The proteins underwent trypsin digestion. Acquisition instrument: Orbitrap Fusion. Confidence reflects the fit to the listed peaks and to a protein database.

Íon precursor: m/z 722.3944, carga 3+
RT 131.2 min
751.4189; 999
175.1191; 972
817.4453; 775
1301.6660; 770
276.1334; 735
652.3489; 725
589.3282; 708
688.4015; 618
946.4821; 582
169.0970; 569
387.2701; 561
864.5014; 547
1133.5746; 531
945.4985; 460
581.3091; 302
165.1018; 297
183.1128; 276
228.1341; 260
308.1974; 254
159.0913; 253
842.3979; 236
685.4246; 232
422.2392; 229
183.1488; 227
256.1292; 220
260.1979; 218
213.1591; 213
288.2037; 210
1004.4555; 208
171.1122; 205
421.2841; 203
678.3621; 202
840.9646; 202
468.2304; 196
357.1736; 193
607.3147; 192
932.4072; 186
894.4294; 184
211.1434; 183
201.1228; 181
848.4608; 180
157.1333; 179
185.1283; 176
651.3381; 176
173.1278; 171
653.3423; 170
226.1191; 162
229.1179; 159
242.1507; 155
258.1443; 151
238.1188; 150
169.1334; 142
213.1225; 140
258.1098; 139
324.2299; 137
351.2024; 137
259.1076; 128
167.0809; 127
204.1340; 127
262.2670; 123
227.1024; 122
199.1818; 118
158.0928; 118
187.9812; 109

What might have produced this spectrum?
C(+57.02)PPLLAVLPASTQEVSDVLR
Conf.: very strong, 99%

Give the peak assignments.
157.1333 is internal LA-CO, 158.0928 is y1-NH3+, 169.0970 is internal PA, 171.1122 is internal AV, 175.1191 is y1+, 183.1488 is internal PL-CO, 185.1283 is internal LA, 201.1228 is internal EV-CO, 211.1434 is internal PL, 213.1591 is internal VL, 229.1179 is internal EV, 238.1188 is internal PAS-H2O, 256.1292 is internal PAS, 258.1098 is internal QE, 288.2037 is y2+, 308.1974 is internal PPL, 324.2299 is internal PLL, 387.2701 is y3+, 421.2841 is internal PPLL, 468.2304 is b4+, 581.3091 is b5+, 589.3282 is y5+, 651.3381 is y12++, 652.3489 is b6+, 688.4015 is y6+, 751.4189 is b7+, 817.4453 is y7+, 840.9646 is y16-NH3++, 864.5014 is b8+, 945.4985 is y8+, 1133.5746 is y10+, 1301.6660 is y12+

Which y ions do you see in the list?
y1, y2, y3, y5, y6, y7, y8, y10 and y12.

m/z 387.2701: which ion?
m/z 387.2701: y3+, the last 3 residues (VLR), charge 1+.

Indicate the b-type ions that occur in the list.
b4, b5, b6, b7 and b8.